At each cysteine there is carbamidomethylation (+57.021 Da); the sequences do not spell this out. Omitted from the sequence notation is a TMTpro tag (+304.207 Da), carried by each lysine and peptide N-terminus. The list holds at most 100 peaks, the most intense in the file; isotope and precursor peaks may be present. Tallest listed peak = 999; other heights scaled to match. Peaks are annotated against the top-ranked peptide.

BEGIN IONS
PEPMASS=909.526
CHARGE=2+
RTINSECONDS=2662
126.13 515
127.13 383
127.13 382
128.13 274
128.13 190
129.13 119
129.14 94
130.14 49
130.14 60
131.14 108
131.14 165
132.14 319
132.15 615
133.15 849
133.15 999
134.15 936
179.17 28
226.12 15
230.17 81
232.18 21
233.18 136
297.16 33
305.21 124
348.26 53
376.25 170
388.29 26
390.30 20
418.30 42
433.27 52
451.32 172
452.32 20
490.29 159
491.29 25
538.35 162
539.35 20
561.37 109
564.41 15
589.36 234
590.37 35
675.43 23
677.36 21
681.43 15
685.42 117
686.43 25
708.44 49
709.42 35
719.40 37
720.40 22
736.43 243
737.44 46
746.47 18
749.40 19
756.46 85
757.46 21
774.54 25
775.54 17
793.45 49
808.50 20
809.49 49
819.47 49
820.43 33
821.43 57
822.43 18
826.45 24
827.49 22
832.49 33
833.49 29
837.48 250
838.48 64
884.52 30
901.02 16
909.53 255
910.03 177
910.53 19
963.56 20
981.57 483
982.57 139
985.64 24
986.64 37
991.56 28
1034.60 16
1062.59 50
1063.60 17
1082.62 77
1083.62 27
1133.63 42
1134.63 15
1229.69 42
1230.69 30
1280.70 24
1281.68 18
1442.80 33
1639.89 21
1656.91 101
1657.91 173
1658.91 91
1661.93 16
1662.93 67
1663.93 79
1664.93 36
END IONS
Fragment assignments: reporter ion 126.13 | reporter ion 127.13 | reporter ion 127.13 | reporter ion 128.13 | reporter ion 128.13 | reporter ion 129.13 | reporter ion 129.14 | reporter ion 130.14 | reporter ion 130.14 | reporter ion 131.14 | reporter ion 131.14 | reporter ion 132.14 | reporter ion 132.15 | reporter ion 133.15 | reporter ion 133.15 | reporter ion 134.15 | int. PGA 226.12 | int. PGAA 297.16 | intact tag 305.21 | a1 348.26 | b1 376.25 | b2 433.27 | y1 451.32 | y1 iso1 452.32 | b3 490.29 | b3 iso1 491.29 | y2 538.35 | y2 iso1 539.35 | a4 561.37 | b4 589.36 | b4 iso1 590.37 | y3 685.42 | y3 iso1 686.43 | a5 708.44 | b5 736.43 | b5 iso1 737.44 | y4 756.46 | y4 iso1 757.46 | y5-H2O 809.49 | b6-H2O 819.47 | y5 827.49 | b6 837.48 | b6 iso1 838.48 | y6 884.52 | precursor 2+ 909.53 | precursor 2+ iso1 910.03 | precursor 2+ iso2 910.53 | y7-H2O 963.56 | y7 981.57 | y7 iso1 982.57 | b8 991.56 | a9 1034.60 | b9 1062.59 | b9 iso1 1063.60 | y8 1082.62 | y8 iso1 1083.62 | b10 1133.63 | b10 iso1 1134.63 | y9 1229.69 | y9 iso1 1230.69 | b11 1280.70 | y12 1442.80
Candidate sequences:
#1 AGGVFTPGAAFSK, 0.99
Modifications: only the fixed ones; Molecular formula: C72[13C]14H134N16[15N]4O22; Intensity explained: 87%; Protein match: Saccharopine dehydrogenase-like oxidoreductase (SCCPDH, Q8NBX0); Location: 395-407; Protein's organism: Homo sapiens

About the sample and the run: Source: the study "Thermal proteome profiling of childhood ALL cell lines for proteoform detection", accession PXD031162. In terms of species, the sample is from Homo sapiens. The sample: material: cells; health: childhood B cell precursor acute lymphoblastic leukemia; extract: soluble protein after heat treatment; fraction: 56. Cleavage enzyme: trypsin. Note that the data were acquired on Q Exactive HF with HCD fragmentation.